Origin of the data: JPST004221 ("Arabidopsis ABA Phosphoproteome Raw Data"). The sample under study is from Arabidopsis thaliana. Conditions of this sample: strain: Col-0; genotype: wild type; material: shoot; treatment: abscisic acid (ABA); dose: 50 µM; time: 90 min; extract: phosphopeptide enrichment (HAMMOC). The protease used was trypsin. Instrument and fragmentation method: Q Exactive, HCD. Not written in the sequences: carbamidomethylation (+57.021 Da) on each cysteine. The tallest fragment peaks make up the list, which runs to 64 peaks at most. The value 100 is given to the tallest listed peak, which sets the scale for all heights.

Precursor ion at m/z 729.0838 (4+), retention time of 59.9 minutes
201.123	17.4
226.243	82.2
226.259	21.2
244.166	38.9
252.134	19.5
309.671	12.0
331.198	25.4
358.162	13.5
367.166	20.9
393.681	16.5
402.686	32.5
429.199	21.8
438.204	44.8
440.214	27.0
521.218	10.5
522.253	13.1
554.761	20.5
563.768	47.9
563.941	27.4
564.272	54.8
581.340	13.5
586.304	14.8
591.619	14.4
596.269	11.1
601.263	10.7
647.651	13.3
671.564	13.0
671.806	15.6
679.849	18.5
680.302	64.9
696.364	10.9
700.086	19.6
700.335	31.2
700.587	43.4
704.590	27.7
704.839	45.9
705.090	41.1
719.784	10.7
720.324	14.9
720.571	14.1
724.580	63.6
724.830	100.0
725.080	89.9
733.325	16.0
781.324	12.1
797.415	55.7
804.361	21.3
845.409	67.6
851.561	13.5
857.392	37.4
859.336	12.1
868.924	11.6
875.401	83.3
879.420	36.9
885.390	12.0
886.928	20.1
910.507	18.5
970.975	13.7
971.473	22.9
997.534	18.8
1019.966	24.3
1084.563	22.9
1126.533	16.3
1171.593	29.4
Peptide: ETHEVHAAPAT(+79.97)PGNSYSSSITDHLSPK
Confidence: very likely
Elemental formula: C121H186N35O47P
Calculated mass: 2912.2978 Da
Matched intensity: 74%
Cleavages seen: 16 of 26
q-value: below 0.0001
Residues whose order the peaks leave open: E1-T2, H3-V5, P9-A10, P12-Y16, H23-L24, P26-K27
Fragment ions:
201.123	17.4 <internal SI>
226.243	82.2 <?>
226.259	21.2 <?>
244.166	38.9 <y2+>
252.134	19.5 <?>
309.671	12.0 <?>
331.198	25.4 <y3+>
358.162	13.5 <b6-H2O++>
367.166	20.9 <b6++>
393.681	16.5 <b7-H2O++>
402.686	32.5 <b7++>
429.199	21.8 <b8-H2O++>
438.204	44.8 <b8++>
440.214	27.0 <?>
521.218	10.5 <?>
522.253	13.1 <b10++>
554.761	20.5 <?>
563.768	47.9 <b11-H3PO4++>
563.941	27.4 <y16+++>
564.272	54.8 <y16+++ iso1>
581.340	13.5 <y5+>
586.304	14.8 <y11++>
591.619	14.4 <?>
596.269	11.1 <b5+>
601.263	10.7 <?>
647.651	13.3 <?>
671.564	13.0 <y25++++>
671.806	15.6 <?>
679.849	18.5 <?>
680.302	64.9 <y19+++>
696.364	10.9 <y6+>
700.086	19.6 <?>
700.335	31.2 <?>
700.587	43.4 <?>
704.590	27.7 <prec-H3PO4++++>
704.839	45.9 <prec-H3PO4++++ iso1>
705.090	41.1 <prec-H3PO4++++ iso2>
719.784	10.7 <?>
720.324	14.9 <?>
720.571	14.1 <?>
724.580	63.6 <prec-H2O++++>
724.830	100.0 <prec-NH3++++>
725.080	89.9 <prec-NH3++++ iso1>
733.325	16.0 <b6+>
781.324	12.1 <b15-H2O++>
797.415	55.7 <y7+>
804.361	21.3 <b7+>
845.409	67.6 <y16++>
851.561	13.5 <?>
857.392	37.4 <b8-H2O+>
859.336	12.1 <?>
868.924	11.6 <?>
875.401	83.3 <b8+>
879.420	36.9 <?>
885.390	12.0 <?>
886.928	20.1 <y17-H3PO4++>
910.507	18.5 <y8+>
970.975	13.7 <y19-H3PO4++>
971.473	22.9 <y19-H3PO4++ iso1>
997.534	18.8 <y9+>
1019.966	24.3 <y19++>
1084.563	22.9 <y10+>
1126.533	16.3 <b11-H3PO4+>
1171.593	29.4 <y11+>